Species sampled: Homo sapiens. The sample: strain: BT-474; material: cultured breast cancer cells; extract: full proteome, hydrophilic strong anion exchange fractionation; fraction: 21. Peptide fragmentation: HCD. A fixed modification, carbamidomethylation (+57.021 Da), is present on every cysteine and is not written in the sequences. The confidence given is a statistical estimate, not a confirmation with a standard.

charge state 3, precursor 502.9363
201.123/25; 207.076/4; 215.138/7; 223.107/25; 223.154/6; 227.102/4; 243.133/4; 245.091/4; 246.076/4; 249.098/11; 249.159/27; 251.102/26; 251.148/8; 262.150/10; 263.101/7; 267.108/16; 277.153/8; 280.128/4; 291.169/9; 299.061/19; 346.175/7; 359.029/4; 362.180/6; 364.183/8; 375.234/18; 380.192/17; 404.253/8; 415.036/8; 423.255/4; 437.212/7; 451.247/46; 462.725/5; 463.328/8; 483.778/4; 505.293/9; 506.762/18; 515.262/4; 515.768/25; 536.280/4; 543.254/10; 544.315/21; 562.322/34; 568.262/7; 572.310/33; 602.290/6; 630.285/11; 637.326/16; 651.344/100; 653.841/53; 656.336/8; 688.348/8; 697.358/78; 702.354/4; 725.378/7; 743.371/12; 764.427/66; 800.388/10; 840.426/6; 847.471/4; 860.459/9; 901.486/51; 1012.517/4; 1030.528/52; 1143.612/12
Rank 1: LSYIEHIFEISR (0.99)
Mods: none; Monoisotopic mass: 1505.7878 Da; Share of listed intensity explained: 75%; Order not shown by the fragments: F8-E9, S11-R12
Fragment matches:
201.123	b2
215.138	internal IE-CO
223.107	internal SY-CO
223.154	internal HI-CO
243.133	internal IE
249.098	internal EH-H2O
249.159	internal YI-CO
251.102	internal SY
251.148	internal HI
262.150	y2
267.108	internal EH
277.153	internal YI
346.175	b3-H2O
362.180	internal IEH-H2O
364.183	b3
375.234	y3
380.192	internal IEH
451.247	y7^2+
506.762	y8-H2O^2+
515.768	y8^2+
543.254	internal YIEH
572.310	y9^2+
651.344	y5
653.841	y10^2+
688.348	y11-H2O^2+
697.358	y11^2+
743.371	b6
764.427	y6
901.486	y7
1012.517	y8-H2O
1030.528	y8
1143.612	y9